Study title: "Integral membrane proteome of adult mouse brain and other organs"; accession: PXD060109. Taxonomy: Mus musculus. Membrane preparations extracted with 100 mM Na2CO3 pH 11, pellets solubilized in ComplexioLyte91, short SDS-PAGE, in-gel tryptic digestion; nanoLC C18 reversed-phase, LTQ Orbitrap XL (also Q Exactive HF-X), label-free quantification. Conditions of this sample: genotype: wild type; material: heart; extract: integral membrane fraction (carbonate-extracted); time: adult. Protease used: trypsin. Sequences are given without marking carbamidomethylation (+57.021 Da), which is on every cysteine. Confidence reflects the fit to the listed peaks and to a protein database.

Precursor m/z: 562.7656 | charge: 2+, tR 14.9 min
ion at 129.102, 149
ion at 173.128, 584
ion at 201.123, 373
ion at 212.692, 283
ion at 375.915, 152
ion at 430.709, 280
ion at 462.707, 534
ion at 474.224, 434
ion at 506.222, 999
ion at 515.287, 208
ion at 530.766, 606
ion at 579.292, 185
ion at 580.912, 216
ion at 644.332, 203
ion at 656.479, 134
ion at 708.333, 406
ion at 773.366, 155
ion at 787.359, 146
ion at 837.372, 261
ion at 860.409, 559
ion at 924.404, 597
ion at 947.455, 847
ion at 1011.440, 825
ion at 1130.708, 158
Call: ISSEEERM(+15.99)K
Certainty: very high, 99%
Formula: C44H77N13O19S
Theoretical neutral mass: 1123.5179 Da
Explained intensity: 75%
Cleavages seen: 5 of 8
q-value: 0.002
Protein: MICOS complex subunit Mic19 (Chchd3, Q9CRB9)
Position in protein: 111-119
Precursor neutral mass: 1123.517 Da
Assigned peaks: 129.102 (y1-H2O+), 173.128 (a2+), 201.123 (b2+), 430.709 (y7-CH4SO++), 462.707 (y7++), 474.224 (y8-CH4SO++), 506.222 (y8++), 530.766 (precursor-CH4SO++), 579.292 (y4+), 644.332 (y5-CH4SO+), 708.333 (y5+), 837.372 (y6+), 860.409 (y7-CH4SO+), 924.404 (y7+), 1011.440 (y8+)